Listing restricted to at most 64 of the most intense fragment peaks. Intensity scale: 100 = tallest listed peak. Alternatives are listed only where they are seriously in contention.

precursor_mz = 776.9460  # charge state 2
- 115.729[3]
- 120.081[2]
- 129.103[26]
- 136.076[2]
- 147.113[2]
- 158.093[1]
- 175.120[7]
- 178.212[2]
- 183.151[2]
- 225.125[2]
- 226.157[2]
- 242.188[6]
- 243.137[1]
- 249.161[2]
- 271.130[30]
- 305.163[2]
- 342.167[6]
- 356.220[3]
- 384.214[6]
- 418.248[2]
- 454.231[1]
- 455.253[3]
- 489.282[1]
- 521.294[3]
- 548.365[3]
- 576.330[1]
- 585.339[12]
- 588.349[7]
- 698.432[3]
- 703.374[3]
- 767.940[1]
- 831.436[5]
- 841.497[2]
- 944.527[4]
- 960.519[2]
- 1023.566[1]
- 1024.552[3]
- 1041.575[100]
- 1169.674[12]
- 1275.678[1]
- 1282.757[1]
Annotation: 175.120 (y1 +R) | 489.282 (y4 +NSL) | 588.349 (y5 +V) | 703.374 (y6 +D) | 831.436 (y7 +Q) | 944.527 (y8 +I) | 1041.575 (y9 +P) | 521.294 (y9²⁺) | 1169.674 (y10 +K) | 585.339 (y10²⁺) | 1282.757 (y11 +L) | 698.432 (y12²⁺ +L) | 271.130 (b2 +(ac)-DL) | 384.214 (b3 +L) | 158.093 (y1-NH3) | 1023.566 (y9-H2O) | 1024.552 (y9-NH3) | 576.330 (y10-H2O²⁺) | 243.137 (a2) | 356.220 (a3) | 767.940 (precursor-H2O²⁺) | 226.157 (int. KP) | 242.188 (int. LK) | 454.231 (int. PIQD)
Peptide call: (ac)-DLLKPIQDVNSLR - 0.85
Modifications: acetylation on the N-terminus
Matched intensity: 77%
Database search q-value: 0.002
Neutral mass: 1551.877 Da
Residues the ladder does not order: N10-L12

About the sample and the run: Synthetic tryptic peptides representing human proteins were made in pools of about 1,000 peptides and measured by LC-MS/MS. Runs differ by peptide pool and by fragmentation method (HCD, CID, ETD, EThCD), to build a spectral library for deep-learning spectrum prediction. Conditions of this sample: run type: standard; material: synthetic tryptic peptide pool. Setup: Orbitrap Fusion ETD, HCD. No biological sample was used; the peptides were synthesised.